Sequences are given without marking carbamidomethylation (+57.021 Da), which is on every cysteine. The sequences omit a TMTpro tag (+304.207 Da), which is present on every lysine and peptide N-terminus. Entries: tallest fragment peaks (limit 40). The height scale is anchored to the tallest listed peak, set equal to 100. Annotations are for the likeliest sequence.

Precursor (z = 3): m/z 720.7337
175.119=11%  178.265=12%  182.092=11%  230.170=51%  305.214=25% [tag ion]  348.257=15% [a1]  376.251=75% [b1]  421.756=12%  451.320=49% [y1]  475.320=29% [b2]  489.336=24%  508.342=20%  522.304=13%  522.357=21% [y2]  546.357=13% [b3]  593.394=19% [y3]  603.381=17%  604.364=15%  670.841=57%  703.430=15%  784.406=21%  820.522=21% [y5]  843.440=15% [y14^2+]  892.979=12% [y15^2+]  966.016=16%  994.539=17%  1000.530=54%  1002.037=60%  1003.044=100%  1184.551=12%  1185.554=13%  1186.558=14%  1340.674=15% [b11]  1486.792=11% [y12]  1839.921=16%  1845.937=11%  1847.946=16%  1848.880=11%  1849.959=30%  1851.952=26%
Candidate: AVAQGNLSSADVQAAK and a sodium ion in place of a proton (+21.982 Da), position not fixed by the fragments, probability 90%
Species: Mus musculus

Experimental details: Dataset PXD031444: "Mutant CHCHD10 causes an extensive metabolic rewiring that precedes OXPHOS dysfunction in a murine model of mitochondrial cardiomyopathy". Sample source (organism): Mus musculus. Recorded for this sample: material: heart. The digesting enzyme was trypsin. Instrument: Orbitrap Fusion Lumos; fragmentation: HCD.